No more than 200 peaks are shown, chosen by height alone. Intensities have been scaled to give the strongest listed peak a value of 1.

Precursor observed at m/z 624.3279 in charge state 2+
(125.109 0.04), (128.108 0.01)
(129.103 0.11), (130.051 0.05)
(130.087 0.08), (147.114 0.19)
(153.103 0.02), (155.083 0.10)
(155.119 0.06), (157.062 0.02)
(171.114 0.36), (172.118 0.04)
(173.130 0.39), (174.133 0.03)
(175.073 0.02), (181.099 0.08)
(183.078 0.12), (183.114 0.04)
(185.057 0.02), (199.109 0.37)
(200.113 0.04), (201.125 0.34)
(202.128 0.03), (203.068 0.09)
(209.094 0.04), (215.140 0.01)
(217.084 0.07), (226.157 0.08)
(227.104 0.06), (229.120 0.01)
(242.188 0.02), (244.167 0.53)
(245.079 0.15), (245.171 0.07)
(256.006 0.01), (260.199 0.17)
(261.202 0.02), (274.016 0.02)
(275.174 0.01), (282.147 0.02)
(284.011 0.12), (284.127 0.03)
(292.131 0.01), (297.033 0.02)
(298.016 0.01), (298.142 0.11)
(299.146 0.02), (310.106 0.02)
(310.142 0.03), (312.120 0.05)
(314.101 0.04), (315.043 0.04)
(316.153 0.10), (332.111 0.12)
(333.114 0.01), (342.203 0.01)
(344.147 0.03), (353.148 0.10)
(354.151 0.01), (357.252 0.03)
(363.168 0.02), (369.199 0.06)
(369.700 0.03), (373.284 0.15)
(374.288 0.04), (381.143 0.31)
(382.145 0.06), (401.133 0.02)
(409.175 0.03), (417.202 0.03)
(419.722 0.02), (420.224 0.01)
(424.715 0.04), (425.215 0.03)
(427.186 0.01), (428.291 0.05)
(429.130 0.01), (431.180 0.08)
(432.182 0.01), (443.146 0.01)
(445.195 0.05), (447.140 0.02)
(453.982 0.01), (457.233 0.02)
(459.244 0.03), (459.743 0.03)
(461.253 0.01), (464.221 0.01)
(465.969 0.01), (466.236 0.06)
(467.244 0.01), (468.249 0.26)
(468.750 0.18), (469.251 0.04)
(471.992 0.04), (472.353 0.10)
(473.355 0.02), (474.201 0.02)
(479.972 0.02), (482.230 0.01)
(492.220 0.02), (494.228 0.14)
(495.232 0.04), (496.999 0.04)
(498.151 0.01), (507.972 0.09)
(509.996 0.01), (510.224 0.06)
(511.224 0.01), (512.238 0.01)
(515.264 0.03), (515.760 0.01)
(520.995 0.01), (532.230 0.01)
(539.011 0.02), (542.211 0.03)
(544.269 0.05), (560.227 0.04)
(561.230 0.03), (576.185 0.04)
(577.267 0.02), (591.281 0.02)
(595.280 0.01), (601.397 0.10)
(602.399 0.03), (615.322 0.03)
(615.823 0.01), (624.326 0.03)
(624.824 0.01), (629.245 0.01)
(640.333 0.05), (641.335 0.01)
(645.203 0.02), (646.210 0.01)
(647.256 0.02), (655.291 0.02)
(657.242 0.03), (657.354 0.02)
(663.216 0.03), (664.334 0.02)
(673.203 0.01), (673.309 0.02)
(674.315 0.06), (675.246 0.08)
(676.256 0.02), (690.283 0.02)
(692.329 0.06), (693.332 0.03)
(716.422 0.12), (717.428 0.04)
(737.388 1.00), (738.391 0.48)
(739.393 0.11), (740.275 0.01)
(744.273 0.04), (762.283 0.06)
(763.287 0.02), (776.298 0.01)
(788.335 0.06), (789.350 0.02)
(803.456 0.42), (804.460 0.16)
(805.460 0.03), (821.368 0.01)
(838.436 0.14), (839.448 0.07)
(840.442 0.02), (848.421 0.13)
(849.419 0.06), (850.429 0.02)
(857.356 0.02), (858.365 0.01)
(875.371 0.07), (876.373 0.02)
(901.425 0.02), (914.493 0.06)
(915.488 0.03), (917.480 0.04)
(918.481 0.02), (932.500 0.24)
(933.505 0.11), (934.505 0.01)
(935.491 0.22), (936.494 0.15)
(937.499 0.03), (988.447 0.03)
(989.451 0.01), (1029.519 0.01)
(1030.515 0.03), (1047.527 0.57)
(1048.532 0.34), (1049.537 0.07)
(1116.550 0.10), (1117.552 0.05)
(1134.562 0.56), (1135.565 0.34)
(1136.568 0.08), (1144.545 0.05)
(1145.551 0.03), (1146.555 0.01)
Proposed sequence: LSDESDEVILK (secure, 99%)
Modified residues: none; Calculated monoisotopic mass: 1246.6293 Da; Mass error: +9.6 ppm; Bonds covered: 10 of 10; Protein: Protein VAC14 homolog (VAC14, Q08AM6); Species: Homo sapiens; Observed mass: 1246.641 Da; Order not fixed by the main ion series: none
Identified fragments: y1-H2O = 129.103; y1-NH3 = 130.087; y1 = 147.114; a2 = 173.130; a2 M+1 = 174.133; b2-H2O = 183.114; b2 = 201.125; b2 M+1 = 202.128; y2-H2O = 242.188; y2 = 260.199; y2 M+1 = 261.202; b3-H2O = 298.142; b3-H2O M+1 = 299.146; SDE-H2O internal = 314.101; b3 = 316.153; SDE internal = 332.111; SDE internal M+1 = 333.114; EVI internal = 342.203; DEV internal = 344.147; y3 = 373.284; y3 M+1 = 374.288; a4 = 417.202; b4-H2O = 427.186; SDEV internal = 431.180; SDEV internal M+1 = 432.182; b4 = 445.195; DESD internal = 447.140; DEVI internal = 457.233; y4 = 472.353; y4 M+1 = 473.355; y9-H2O^2 = 515.264; b5 = 532.230; y5 = 601.397; y5 M+1 = 602.399; prec-H2O^2 = 615.322; prec-H2O^2 M+1 = 615.823; prec^2 = 624.326; prec^2 M+1 = 624.824; b6-H2O = 629.245; b6 = 647.256; y6 = 716.422; y6 M+1 = 717.428; b7 = 776.298; y7 = 803.456; y7 M+1 = 804.460; y7 M+2 = 805.460; b8-H2O = 857.356; b8-H2O M+1 = 858.365; b8 = 875.371; b8 M+1 = 876.373; y8-H2O = 914.493; y8 = 932.500; y8 M+1 = 933.505; y8 M+2 = 934.505; b9 = 988.447; b9 M+1 = 989.451; y9-H2O = 1029.519; y9 = 1047.527; y9 M+1 = 1048.532; y9 M+2 = 1049.537; y10-H2O = 1116.550; y10-H2O M+1 = 1117.552; y10 = 1134.562; y10 M+1 = 1135.565; y10 M+2 = 1136.568

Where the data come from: The sample was taken from Homo sapiens. Fragmentation used: HCD.